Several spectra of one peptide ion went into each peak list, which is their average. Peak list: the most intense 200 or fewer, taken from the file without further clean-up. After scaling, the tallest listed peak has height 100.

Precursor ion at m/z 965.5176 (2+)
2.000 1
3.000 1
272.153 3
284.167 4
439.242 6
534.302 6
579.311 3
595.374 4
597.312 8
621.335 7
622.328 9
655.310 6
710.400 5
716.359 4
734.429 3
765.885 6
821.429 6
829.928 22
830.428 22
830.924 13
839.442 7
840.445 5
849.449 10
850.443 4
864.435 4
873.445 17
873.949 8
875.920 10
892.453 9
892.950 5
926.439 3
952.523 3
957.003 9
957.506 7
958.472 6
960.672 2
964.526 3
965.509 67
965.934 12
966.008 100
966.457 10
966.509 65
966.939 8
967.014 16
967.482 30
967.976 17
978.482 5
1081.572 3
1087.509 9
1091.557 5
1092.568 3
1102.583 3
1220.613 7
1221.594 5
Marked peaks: 272.15 is b3, 284.17 is y2, 439.24 is internal PVEL, 534.30 is y4, 579.31 is b6-H2O, 597.31 is b6, 621.34 is y5, 710.40 is b7, 734.43 is y6, 821.43 is b8-H2O, 829.93 is y14 2+, 830.43 is y14 2+ iso1, 830.92 is y14 2+ iso2, 839.44 is b8, 840.45 is b8 iso1, 849.45 is y7, 850.44 is y7 iso1, 864.44 is y15-H2O 2+, 873.45 is y15 2+, 873.95 is y15 2+ iso1, 892.45 is b16 2+, 892.95 is b16 2+ iso1, 952.52 is b9, 957.00 is prec-NH3 2+, 957.51 is prec-NH3 2+ iso1, 965.51 is prec 2+, 966.01 is prec 2+ iso1, 966.51 is prec 2+ iso2, 967.01 is prec 2+ iso3, 978.48 is y8, 1081.57 is b10, 1091.56 is y9, 1092.57 is y9 iso1, 1220.61 is y10
Candidate peptides:
1. ALSPVELEIEDISHLHK, probability 99%
Molecular formula: C86H140N22O28
Calculated monoisotopic mass: 1929.0207 Da
Order taken from the database: A1-L2, P4-E6, H14-L15

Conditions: The analysed material came from Zea mays. For these spectra the fragmentation method was CID.